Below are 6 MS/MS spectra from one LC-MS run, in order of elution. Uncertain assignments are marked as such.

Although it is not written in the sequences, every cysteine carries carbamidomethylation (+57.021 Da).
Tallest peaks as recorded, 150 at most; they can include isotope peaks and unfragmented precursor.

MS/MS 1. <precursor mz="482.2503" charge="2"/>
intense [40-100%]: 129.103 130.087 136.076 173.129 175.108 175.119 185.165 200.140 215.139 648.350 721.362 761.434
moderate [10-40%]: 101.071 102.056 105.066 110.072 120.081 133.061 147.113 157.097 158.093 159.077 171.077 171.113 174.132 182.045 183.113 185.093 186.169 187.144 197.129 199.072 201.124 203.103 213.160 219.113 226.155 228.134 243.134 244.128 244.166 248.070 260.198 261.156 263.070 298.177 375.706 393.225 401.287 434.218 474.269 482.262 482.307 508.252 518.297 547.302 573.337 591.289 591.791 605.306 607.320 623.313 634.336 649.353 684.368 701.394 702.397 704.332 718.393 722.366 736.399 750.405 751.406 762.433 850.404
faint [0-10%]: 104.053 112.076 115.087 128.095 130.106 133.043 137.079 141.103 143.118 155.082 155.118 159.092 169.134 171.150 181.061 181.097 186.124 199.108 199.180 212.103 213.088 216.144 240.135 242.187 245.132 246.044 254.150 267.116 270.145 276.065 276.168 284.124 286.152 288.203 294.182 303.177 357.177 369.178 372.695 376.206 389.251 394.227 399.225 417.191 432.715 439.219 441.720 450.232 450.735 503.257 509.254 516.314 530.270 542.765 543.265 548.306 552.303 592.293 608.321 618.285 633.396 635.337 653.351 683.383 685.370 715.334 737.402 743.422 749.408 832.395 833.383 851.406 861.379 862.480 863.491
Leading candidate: LENVDAFR, probable
Molecular formula: C42H66N12O14
Calculated monoisotopic mass: 962.4821 Da
Fragment ions: 175.119 -> y1; 393.225 -> y3; 508.252 -> y4; 607.320 -> y5; 721.362 -> y6; 850.404 -> y7; 243.134 -> b2; 357.177 -> b3; 158.093 -> y1-NH3; 704.332 -> y6-NH3; 832.395 -> y7-H2O; 833.383 -> y7-NH3; 417.191 -> y7-NH3++; 439.219 -> b4-NH3; 215.139 -> a2; 102.056 -> imm E; 120.081 -> imm F; 216.144 -> a2 M+1; 394.227 -> y3 M+1; 509.254 -> y4 M+1; 608.321 -> y5 M+1; 722.366 -> y6 M+1; 851.406 -> y7 M+1

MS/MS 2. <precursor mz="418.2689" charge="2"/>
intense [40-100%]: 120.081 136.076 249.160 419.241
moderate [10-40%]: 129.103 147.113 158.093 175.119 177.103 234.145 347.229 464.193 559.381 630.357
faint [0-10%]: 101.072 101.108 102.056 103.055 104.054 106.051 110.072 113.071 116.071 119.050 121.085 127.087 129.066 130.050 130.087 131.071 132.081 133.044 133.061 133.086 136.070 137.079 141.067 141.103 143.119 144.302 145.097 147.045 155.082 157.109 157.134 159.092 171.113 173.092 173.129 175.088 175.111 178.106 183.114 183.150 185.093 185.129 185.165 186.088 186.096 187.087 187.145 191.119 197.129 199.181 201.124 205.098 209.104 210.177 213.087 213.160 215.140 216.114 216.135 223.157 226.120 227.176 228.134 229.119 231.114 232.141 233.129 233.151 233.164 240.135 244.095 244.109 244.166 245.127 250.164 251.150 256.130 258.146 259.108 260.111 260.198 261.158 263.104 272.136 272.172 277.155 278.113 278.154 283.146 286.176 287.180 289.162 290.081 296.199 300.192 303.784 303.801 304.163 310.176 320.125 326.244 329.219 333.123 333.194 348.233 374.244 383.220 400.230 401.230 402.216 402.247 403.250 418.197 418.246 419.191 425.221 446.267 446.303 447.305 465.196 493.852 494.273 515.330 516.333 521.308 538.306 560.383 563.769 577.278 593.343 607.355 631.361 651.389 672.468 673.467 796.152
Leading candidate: YLLVLSK, probable
Molecular formula: C41H70N8O10
Calculated monoisotopic mass: 834.5215 Da
Fragment ions: 147.113 -> y1; 234.145 -> y2; 347.229 -> y3; 446.303 -> y4; 559.381 -> y5; 672.468 -> y6; 277.155 -> b2; 129.103 -> y1-H2O; 130.087 -> y1-NH3; 216.135 -> y2-H2O; 329.219 -> y3-H2O; 215.140 -> y4-NH3++; 249.160 -> a2; 300.192 -> internal VLS; 326.244 -> internal LLV; 101.108 -> imm K; 136.076 -> imm Y; 137.079 -> imm Y M+1; 250.164 -> a2 M+1; 348.233 -> y3 M+1; 447.305 -> y4 M+1; 560.383 -> y5 M+1; 673.467 -> y6 M+1

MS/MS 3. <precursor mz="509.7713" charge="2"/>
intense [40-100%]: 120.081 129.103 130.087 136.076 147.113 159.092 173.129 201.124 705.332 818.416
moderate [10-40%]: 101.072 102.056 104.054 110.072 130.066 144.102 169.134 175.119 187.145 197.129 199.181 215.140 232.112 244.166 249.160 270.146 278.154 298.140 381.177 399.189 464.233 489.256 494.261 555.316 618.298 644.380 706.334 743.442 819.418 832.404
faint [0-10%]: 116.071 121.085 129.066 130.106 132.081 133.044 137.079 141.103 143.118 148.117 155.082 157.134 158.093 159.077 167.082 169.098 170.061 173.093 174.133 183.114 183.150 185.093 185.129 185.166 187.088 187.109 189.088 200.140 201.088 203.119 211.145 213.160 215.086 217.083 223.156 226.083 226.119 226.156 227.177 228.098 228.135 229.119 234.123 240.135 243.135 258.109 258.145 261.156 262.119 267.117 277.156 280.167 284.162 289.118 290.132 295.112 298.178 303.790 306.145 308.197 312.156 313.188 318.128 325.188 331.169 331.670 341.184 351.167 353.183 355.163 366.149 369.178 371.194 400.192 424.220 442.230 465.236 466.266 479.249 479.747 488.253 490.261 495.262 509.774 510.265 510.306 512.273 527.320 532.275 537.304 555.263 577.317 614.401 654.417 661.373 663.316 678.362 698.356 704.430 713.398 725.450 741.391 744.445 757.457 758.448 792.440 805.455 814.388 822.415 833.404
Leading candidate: unassigned

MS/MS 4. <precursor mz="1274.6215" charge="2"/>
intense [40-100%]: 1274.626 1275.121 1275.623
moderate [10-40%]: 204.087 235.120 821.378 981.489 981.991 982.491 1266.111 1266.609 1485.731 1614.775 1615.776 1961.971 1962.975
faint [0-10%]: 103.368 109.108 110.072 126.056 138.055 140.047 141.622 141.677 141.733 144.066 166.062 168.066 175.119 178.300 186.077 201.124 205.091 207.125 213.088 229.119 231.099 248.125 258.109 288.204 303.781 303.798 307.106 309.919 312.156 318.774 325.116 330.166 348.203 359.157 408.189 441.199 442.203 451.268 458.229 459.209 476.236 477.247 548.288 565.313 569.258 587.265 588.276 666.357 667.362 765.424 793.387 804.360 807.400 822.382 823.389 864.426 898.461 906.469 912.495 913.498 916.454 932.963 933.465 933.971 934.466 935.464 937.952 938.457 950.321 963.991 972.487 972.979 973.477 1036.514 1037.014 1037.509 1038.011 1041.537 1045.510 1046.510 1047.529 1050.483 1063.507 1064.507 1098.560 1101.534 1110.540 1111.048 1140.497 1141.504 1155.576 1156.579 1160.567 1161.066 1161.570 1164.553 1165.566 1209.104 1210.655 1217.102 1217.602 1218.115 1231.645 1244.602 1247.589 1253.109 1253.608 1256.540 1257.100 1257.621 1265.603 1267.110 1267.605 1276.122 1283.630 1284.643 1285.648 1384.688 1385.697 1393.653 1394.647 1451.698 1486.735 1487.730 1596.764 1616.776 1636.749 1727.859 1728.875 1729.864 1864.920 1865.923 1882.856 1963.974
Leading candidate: not identified

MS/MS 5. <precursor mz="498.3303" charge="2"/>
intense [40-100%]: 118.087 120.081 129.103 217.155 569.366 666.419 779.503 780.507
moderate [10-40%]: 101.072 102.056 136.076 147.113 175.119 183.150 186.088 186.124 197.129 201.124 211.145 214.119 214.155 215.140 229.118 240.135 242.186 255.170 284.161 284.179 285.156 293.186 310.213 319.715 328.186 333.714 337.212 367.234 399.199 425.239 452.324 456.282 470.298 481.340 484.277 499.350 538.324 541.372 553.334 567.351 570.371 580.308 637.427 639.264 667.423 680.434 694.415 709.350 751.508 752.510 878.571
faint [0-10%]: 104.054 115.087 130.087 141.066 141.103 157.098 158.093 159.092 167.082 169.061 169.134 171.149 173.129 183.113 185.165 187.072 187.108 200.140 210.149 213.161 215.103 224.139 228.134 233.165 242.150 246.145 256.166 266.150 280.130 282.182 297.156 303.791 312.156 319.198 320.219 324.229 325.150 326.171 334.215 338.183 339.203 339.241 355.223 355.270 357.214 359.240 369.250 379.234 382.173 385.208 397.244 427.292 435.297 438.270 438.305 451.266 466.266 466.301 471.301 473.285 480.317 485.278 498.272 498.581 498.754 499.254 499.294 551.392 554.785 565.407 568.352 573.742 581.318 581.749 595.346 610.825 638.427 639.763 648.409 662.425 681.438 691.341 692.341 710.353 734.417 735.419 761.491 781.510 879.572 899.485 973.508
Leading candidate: none found

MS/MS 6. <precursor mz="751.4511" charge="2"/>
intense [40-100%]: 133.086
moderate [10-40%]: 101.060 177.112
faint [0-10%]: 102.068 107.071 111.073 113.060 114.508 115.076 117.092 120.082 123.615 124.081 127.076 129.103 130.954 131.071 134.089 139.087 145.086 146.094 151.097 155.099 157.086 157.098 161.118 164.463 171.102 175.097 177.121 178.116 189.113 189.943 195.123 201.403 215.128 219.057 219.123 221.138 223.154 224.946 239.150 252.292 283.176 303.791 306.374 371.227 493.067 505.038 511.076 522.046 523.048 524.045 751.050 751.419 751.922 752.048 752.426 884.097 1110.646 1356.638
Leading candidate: none found

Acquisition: The sample comes from Actinia fragacea. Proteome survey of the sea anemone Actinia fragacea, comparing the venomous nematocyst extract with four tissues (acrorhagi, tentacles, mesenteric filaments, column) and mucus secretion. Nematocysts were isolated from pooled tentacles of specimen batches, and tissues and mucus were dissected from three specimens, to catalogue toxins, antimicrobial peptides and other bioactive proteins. Recorded for this sample: extract: SDT buffer protein extract, trypsin digest. Digested with trypsin. Data were collected with HCD fragmentation on Q Exactive HF.